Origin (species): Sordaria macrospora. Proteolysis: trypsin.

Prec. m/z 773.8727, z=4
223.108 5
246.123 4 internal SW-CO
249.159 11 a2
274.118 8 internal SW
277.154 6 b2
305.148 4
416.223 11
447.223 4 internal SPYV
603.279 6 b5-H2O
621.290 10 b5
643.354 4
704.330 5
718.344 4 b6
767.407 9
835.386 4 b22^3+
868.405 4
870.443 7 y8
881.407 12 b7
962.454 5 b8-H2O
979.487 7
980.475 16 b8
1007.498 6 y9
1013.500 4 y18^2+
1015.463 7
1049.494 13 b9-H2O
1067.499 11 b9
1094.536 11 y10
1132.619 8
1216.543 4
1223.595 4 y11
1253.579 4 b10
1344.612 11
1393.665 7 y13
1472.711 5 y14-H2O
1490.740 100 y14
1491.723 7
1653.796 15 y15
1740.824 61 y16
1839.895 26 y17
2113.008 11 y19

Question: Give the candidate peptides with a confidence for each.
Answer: YLEQSPYVSWVSYPGLESHGSHENAKK (confident, 99%)

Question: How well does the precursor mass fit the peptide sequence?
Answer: Theoretical m/z 773.8742; mass error -1.9 ppm.

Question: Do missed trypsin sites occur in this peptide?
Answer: 1 altogether: after K26.